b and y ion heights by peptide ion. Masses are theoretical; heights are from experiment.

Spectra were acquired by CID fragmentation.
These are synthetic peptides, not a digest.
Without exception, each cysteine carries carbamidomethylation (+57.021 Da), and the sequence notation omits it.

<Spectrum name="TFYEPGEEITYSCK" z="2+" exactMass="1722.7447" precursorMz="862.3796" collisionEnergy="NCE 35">
<productMz>1183.5299 738.3216 592.2686 1312.5725 541.2293 658.2865 412.1867 1086.4772 1475.6359 394.1755 557.2388 824.3461 900.4131 1167.5204 1330.5837 771.3705 1066.4728 656.7899 695.3035 953.3887 249.1234 638.2820 811.8558 1029.4557 1577.6465</productMz>
<RelativeIntensity>100 19 18 18 17 8 7 6 6 5 5 4 4 4 4 3 3 2 2 2 1 1 1 1 1</RelativeIntensity>
<label>"y10" "y12++" "y10++" "y11" "b4" "y5" "b3" "y9" "y12" "y3" "y4" "b7" "y7" "b10" "b11" "y6" "b9" "y11++" "b6" "b8" "b2" "b5" "y13++" "y8" "b13"</label>
</Spectrum>

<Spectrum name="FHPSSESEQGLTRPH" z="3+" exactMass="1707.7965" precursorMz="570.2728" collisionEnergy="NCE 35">
<productMz>712.8419 285.1346 510.2783 680.3839 728.8444 515.2172 253.1295 404.7249 409.2306 451.1880 543.7280 600.2700 623.3624 664.3155 901.3687 235.1133 340.6956 620.7994 685.2940 772.3260 777.3708 808.4424</productMz>
<RelativeIntensity>100 36 7 7 5 3 2 2 2 2 2 2 2 2 2 1 1 1 1 1 1 1</RelativeIntensity>
<label>"y13++" "b2" "y4" "y6" "b13++" "b9++" "y2" "y7++" "y3" "b8++" "b10++" "b11++" "y5" "y12++" "b8" "b4++" "y6++" "y11++" "b6" "b7" "b14++" "y7"</label>
</Spectrum>

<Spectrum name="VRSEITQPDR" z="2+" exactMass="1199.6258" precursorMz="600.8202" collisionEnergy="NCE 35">
<productMz>1026.5215 814.4418 945.4636 729.3890 472.2514 387.1987 175.1190 616.3049 585.3355 256.1768 686.3832 858.4316 515.2573 551.2860 473.2354 343.2088 513.7643 293.1714 308.6561 429.7194</productMz>
<RelativeIntensity>100 41 39 26 21 19 16 16 14 7 7 7 6 6 5 3 2 1 1 1</RelativeIntensity>
<label>"b9" "b7" "y8" "y6" "b4" "y3" "y1" "y5" "b5" "b2" "b6" "y7" "y4" "y9++" "y8++" "b3" "b9++" "b5++" "y5++" "y7++"</label>
</Spectrum>

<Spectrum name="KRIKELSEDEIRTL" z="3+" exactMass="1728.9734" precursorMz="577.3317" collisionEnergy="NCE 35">
<productMz>746.4043 502.3347 492.7955 550.3090 631.3774 614.8303 384.7581 962.4789 875.4469 428.2742 389.2507 526.3824 671.3723 655.4250 749.4229 768.5090 799.9467 723.3959 398.2874 801.4465 328.2161 285.2033 538.2852 1075.5630 233.1496 263.6948 855.5411 481.7431 373.7058 666.8539 984.5837</productMz>
<RelativeIntensity>100 79 74 67 58 56 51 46 40 37 28 21 19 18 18 18 11 9 8 8 7 6 5 5 4 4 4 3 2 2 2</RelativeIntensity>
<label>"y6" "y4" "b8++" "b9++" "y5" "b10++" "b6++" "y8" "y7" "b7++" "y3" "b4" "b11++" "b5" "b12++" "b6" "b13++" "y12++" "b3" "y13++" "b5++" "b2" "y9++" "y9" "y2" "b4++" "b7" "y8++" "y6++" "y11++" "b8"</label>
</Spectrum>

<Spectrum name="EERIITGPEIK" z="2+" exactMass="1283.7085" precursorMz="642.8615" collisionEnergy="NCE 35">
<productMz>569.8088 513.2667 1025.5262 896.4836 1026.6306 260.1969 389.2395 528.2776 578.3402 757.4454 799.4308 1138.6102 543.3137 272.1605 322.6843 400.2191 448.7455 486.2922 513.8190 742.4094 870.5295</productMz>
<RelativeIntensity>100 52 22 6 4 3 3 3 3 3 3 3 2 1 1 1 1 1 1 1 1</RelativeIntensity>
<label>"b10++" "b9++" "b9" "b8" "y9" "y2" "y3" "b4" "y10++" "y7" "b7" "b10" "y5" "y5++" "y6++" "b7++" "b8++" "y4" "y9++" "b6" "y8"</label>
</Spectrum>

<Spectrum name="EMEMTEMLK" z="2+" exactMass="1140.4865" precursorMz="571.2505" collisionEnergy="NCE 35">
<productMz>621.3276 520.2800 752.3681 881.4107 391.2374 622.2211 441.2090 260.1969 521.1735 261.0904 882.3042 995.3882 390.1329 311.1674 506.7292 1012.4512 751.2637</productMz>
<RelativeIntensity>100 56 34 28 25 20 13 9 9 8 7 6 3 2 2 2 1</RelativeIntensity>
<label>"y5" "y4" "y6" "y7" "y3" "b5" "y7++" "y2" "b4" "b2" "b7" "b8" "b3" "y5++" "y8++" "y8" "b6"</label>
</Spectrum>

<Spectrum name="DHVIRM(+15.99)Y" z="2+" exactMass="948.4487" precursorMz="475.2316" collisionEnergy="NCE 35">
<productMz>253.0931 697.3702 598.3018 352.1616 417.7182 384.6947 485.2177 465.2456 182.0812 621.3467 329.1166 768.3821 311.1770</productMz>
<RelativeIntensity>100 90 84 62 52 26 21 11 8 8 7 7 3</RelativeIntensity>
<label>"b2" "y5" "y4" "b3" "y6++" "b6++" "y3" "b4" "y1" "b5" "y2" "b6" "b5++"</label>
</Spectrum>